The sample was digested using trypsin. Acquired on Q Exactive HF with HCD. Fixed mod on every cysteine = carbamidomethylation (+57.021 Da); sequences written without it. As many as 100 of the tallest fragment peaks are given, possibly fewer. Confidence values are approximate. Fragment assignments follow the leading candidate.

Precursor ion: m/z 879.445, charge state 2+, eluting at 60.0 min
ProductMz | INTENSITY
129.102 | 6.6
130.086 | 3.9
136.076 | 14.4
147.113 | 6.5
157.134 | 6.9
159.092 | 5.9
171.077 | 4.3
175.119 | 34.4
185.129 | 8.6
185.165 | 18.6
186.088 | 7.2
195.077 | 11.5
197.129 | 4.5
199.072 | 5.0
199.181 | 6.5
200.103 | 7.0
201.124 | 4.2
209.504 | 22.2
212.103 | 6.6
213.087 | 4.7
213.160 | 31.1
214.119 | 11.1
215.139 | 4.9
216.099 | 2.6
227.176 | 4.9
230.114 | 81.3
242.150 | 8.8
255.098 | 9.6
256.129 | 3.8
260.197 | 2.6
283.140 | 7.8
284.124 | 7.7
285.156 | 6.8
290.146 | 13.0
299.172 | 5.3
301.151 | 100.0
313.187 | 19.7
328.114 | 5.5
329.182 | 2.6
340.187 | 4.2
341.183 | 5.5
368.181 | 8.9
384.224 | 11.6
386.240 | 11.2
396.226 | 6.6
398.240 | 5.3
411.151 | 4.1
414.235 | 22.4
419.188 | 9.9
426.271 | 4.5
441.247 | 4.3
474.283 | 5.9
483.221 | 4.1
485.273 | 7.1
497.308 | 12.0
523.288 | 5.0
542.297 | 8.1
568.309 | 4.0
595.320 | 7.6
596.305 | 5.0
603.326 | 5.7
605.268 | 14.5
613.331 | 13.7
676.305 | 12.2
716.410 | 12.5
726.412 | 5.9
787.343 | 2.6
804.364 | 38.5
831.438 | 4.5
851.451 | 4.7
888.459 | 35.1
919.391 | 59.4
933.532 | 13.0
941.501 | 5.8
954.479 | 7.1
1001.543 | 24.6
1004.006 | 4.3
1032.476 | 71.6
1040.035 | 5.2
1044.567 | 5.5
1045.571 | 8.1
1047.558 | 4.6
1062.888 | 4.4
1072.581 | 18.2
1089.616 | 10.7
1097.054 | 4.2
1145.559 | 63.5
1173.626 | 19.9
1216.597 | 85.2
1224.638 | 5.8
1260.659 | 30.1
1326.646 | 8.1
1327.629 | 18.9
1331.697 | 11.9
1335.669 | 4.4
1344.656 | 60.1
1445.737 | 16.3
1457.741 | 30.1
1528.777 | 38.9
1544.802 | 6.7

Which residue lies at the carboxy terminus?
It is arginine (R).

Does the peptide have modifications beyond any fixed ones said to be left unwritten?
No, none to report.

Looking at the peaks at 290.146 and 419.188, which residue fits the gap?
Spacing 129.042 -> glutamate (E), residue mass 129.043.

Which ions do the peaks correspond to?
175.12 is y1 +R | 290.15 is y2 +D | 419.19 is y3 +E | 605.27 is y4 +W | 676.31 is y5 +A | 804.36 is y6 +Q | 919.39 is y7 +D | 1032.48 is y8 +I | 1145.56 is y9 +L | 1216.60 is y10 +A | 1344.66 is y11 +Q | 1457.74 is y12 +L | 1528.78 is y13 +A | 230.11 is b2 +TQ | 301.15 is b3 +A | 414.24 is b4 +L | 542.30 is b5 +Q | 613.33 is b6 +A | 726.41 is b7 +L | 787.34 is y6-NH3 | 1326.65 is y11-H2O | 1327.63 is y11-NH3 | 212.10 is b2-H2O | 213.09 is b2-NH3 | 283.14 is b3-H2O | 284.12 is b3-NH3 | 396.23 is b4-H2O | 595.32 is b6-H2O | 596.31 is b6-NH3 | 386.24 is a4 | 157.13 is AL-CO internal | 185.13 is AL internal | 199.18 is LI-CO internal | 200.10 is QA internal | 227.18 is LI internal | 242.15 is LQ internal | 313.19 is QAL internal | 384.22 is ALQA internal | 441.25 is QALQ internal | 159.09 is Imm-W

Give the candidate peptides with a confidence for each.
TQALQALIDQAWEDR (prob. 99%)
Looks chimeric with: LVVNASTALGDIEWIR/2 at m/z 878.98, with 213.16 is b2 | 426.27 is b4 | 474.28 is y3 | 497.31 is b5 | 603.33 is y4 | 716.41 is y5 | 831.44 is y6 | 888.46 is y7 | 1001.54 is y8 | 1072.58 is y9 | 1173.63 is y10 | 1260.66 is y11 | 1331.70 is y12 | 1445.74 is y13 | 1544.80 is y14